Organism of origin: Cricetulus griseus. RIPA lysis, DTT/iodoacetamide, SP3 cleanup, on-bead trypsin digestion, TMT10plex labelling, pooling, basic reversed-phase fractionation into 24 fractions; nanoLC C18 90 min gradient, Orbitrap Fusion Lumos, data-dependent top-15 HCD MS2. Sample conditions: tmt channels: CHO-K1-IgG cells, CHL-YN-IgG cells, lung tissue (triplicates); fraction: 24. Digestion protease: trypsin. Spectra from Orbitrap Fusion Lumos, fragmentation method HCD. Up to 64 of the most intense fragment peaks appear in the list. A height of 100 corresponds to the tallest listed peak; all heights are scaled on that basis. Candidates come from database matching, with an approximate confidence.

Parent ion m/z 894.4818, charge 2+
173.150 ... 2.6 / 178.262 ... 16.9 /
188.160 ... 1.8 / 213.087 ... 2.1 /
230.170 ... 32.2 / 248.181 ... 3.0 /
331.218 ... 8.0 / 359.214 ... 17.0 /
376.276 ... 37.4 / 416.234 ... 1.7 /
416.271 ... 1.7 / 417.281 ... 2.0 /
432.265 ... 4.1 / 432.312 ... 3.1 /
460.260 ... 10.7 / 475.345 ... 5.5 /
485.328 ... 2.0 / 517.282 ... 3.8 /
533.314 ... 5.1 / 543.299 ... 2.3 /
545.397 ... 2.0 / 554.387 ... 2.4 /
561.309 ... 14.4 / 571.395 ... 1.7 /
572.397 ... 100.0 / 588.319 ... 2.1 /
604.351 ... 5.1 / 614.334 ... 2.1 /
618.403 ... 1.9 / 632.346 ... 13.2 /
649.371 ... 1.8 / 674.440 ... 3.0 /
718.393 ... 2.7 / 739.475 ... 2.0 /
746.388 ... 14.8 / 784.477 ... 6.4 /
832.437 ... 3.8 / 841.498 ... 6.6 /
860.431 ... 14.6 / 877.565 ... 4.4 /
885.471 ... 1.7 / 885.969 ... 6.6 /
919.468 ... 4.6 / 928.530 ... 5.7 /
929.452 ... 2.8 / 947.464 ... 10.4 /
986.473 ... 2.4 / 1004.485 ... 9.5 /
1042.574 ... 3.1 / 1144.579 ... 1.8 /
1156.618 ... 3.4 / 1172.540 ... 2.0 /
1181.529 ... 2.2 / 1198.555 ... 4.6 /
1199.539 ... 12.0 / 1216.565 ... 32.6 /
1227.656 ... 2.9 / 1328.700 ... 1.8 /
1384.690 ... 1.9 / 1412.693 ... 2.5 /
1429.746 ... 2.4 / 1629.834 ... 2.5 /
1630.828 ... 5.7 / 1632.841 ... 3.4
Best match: (tmt)-ETTANNSGPDPVK(tmt) (99%)
Mods: a TMT 6/10/11-plex tag on the N-terminus and a TMT 6/10/11-plex tag on K13
Formula: C70[13C]8H128N18[15N]2O27
Error: +1.3 ppm
Bonds covered: 11 of 12
Protein: MAP7 domain-containing protein 1 isoform X2 (Map7d1, A0A9J7FCK6)
Species: Cricetulus griseus
Order not shown by the fragments: P9-D10
Fragment assignments: 376.276 is y1 | 475.345 is y2 | 572.397 is y3 | 784.477 is y5 | 841.498 is y6 | 928.530 is y7 | 1042.574 is y8 | 1156.618 is y9 | 1227.656 is y10 | 614.334 is y10++ | 1328.700 is y11 | 1429.746 is y12 | 359.214 is b1 | 460.260 is b2 | 561.309 is b3 | 632.346 is b4 | 746.388 is b5 | 860.431 is b6 | 947.464 is b7 | 1004.485 is b8 | 1216.565 is b10 | 1412.693 is b12 | 554.387 is y3-H2O | 543.299 is b3-H2O | 929.452 is b7-H2O | 986.473 is b8-H2O | 1198.555 is b10-H2O | 1199.539 is b10-NH3 | 331.218 is a1 | 432.265 is a2 | 533.314 is a3 | 604.351 is a4 | 718.393 is a5 | 832.437 is a6 | 919.468 is a7 | 1384.690 is a12 | 885.471 is prec-H2O++ | 885.969 is prec-NH3++ | 213.087 is PD internal | 230.170 is intact tag